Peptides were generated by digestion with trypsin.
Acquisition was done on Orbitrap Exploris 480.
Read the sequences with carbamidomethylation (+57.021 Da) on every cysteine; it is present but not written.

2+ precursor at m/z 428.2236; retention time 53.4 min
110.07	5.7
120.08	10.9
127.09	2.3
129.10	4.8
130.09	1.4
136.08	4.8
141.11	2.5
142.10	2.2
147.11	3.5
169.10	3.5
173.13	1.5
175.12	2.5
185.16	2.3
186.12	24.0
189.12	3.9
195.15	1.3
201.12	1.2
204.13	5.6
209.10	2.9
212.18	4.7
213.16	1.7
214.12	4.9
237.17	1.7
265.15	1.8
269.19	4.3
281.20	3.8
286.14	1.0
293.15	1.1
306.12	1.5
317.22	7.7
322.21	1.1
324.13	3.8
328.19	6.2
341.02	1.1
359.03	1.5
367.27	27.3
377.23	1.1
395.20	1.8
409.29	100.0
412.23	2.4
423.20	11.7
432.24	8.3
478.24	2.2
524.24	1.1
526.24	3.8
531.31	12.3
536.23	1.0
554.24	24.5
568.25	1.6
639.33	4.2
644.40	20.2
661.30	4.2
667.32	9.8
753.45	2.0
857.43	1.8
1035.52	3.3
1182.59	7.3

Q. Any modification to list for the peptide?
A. No modifications to list.

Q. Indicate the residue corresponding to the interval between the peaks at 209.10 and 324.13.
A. A gap of 115.03 fits aspartate (D), residue mass 115.03.

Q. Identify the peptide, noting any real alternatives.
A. HADVMIVA (confidence 95%)

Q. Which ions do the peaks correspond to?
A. imm. H (110.07), y2 (189.12), b2 (209.10), b3-H2O (306.12), b3 (324.13), a4 (395.20), b4 (423.20), a5 (526.24), b5-H2O (536.23), b5 (554.24), a6 (639.33), b6 (667.32)